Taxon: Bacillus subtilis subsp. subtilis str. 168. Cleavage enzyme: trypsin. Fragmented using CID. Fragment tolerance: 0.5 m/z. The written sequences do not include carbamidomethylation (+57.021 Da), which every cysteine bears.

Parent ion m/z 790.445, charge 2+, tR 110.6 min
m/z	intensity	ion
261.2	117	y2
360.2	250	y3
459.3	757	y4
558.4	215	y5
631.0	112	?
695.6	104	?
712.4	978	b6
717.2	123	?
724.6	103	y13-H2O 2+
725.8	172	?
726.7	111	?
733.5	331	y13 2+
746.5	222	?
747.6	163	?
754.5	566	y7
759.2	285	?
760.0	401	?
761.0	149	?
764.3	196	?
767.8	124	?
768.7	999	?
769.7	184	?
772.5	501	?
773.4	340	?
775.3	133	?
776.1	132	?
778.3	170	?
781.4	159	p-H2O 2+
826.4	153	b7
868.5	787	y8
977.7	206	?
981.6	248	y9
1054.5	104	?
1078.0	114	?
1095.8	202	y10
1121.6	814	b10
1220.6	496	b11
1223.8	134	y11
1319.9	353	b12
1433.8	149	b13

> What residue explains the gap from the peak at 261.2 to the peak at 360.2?
The step is 99.0; valine (V) has residue mass 99.1 and matches it.

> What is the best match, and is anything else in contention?
[+43.0058]-ALEQNLNPVVVVNK
Certainty: 0.85

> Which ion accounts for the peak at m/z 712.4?
The signal at m/z 712.4 is annotated b6: the first 6 residues (ALEQNL), charge 1+.

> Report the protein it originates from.
Large ribosomal subunit assembly factor BipA (bipA, O07631), residues 118 to 131.

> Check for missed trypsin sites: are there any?
No.

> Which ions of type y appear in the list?
y2, y3, y4, y5, y7, y8, y9, y10, y11 and y13.